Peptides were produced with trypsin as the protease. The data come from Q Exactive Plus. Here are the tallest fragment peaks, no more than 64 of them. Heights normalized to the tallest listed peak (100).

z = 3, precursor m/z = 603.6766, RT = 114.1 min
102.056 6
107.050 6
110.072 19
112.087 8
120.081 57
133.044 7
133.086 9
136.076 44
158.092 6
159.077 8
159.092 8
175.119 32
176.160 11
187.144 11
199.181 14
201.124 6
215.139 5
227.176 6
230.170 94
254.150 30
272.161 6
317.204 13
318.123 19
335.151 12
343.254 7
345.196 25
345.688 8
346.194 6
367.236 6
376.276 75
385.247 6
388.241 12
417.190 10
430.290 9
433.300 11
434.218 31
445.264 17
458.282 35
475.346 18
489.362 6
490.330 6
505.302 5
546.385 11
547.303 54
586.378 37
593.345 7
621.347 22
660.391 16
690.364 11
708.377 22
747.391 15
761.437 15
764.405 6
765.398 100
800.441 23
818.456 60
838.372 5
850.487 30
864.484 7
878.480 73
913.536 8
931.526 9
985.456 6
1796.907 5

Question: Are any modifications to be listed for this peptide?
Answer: Yes. Reportable: a TMT 6/10/11-plex tag on the N-terminus and carbamidomethylation on C13.

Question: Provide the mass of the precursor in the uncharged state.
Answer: 1808.008 Da, obtained as 3 × (m/z − 1.00728).

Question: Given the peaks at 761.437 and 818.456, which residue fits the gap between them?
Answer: The spacing comes out at 57.019. That corresponds to glycine (G), residue mass 57.021.

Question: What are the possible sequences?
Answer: (tmt)-DLYSGLIGTLIVC(cam)R, very strong, 99%

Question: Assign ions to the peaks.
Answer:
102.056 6 ?
107.050 6 ?
110.072 19 ?
112.087 8 Imm-R-NH3
120.081 57 ?
133.044 7 Imm-C(cam)
133.086 9 ?
136.076 44 Imm-Y
158.092 6 y1-NH3
159.077 8 int GT
159.092 8 ?
175.119 32 y1
176.160 11 ?
187.144 11 int TL-CO
199.181 14 int LI-CO
201.124 6 ?
215.139 5 int TL
227.176 6 int LI
230.170 94 whole tag
254.150 30 int IGT-H2O
272.161 6 int IGT
317.204 13 a1
318.123 19 y2-NH3
335.151 12 y2
343.254 7 ?
345.196 25 b1
345.688 8 ?
346.194 6 ?
367.236 6 ?
376.276 75 ?
385.247 6 int LIGT
388.241 12 ?
417.190 10 y3-NH3
430.290 9 a2
433.300 11 ?
434.218 31 y3
445.264 17 ?
458.282 35 b2
475.346 18 ?
489.362 6 ?
490.330 6 ?
505.302 5 ?
546.385 11 ?
547.303 54 y4
586.378 37 ?
593.345 7 a3
621.347 22 b3
660.391 16 y5
690.364 11 b4-H2O
708.377 22 b4
747.391 15 b5-H2O
761.437 15 y6
764.405 6 ?
765.398 100 b5
800.441 23 y7-H2O
818.456 60 y7
838.372 5 ?
850.487 30 a6
864.484 7 ?
878.480 73 b6
913.536 8 y8-H2O
931.526 9 ?
985.456 6 ?
1796.907 5 ?

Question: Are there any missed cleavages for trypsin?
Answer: Count: 0.